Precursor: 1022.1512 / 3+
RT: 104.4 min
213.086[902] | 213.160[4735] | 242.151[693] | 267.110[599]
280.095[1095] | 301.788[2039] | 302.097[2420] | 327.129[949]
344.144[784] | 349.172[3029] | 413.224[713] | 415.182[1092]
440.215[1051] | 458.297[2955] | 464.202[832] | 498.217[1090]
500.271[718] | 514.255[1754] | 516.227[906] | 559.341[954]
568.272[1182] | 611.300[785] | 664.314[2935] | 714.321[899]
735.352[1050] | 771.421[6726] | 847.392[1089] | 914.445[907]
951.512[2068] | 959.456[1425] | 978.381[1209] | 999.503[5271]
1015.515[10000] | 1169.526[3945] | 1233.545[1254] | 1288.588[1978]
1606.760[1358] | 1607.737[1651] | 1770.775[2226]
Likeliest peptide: GESGANDSM(ox)IPLMDNFLQIPM(ox)PDTPLTK
Confidence in the match: 0.35
Close rivals: GESGANDSM(ox)IPLM(ox)DNFLQIPMPDTPLTK (0.25); something unlisted (0.40)
The doubt is over which residue is modified.
Precursor neutral mass: 3063.432 Da
Marked peaks (first sequence):
213.086[902] none | 213.160[4735] none | 242.151[693] none | 267.110[599] none
280.095[1095] none | 301.788[2039] none | 302.097[2420] none | 327.129[949] none
344.144[784] none | 349.172[3029] none | 413.224[713] none | 415.182[1092] none
440.215[1051] none | 458.297[2955] y(4)+ | 464.202[832] none | 498.217[1090] none
500.271[718] none | 514.255[1754] none | 516.227[906] none | 559.341[954] y(5)+
568.272[1182] none | 611.300[785] none | 664.314[2935] none | 714.321[899] none
735.352[1050] none | 771.421[6726] y(7)+ | 847.392[1089] none | 914.445[907] none
951.512[2068] y(9)-CH4SO+ | 959.456[1425] none | 978.381[1209] b(10)+ | 999.503[5271] none
1015.515[10000] y(9)+ | 1169.526[3945] none | 1233.545[1254] none | 1288.588[1978] none
1606.760[1358] none | 1607.737[1651] none | 1770.775[2226] none

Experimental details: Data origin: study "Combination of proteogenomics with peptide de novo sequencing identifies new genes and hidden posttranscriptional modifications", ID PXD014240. Species: Sordaria macrospora. The sample: strain: R19027 (wild type); genotype: wild type; genome: PRJNA391581; material: mycelium; time: 7 days; medium: BMM liquid medium; method: trypsin digestion, pH 8. Proteins were proteolysed with trypsin.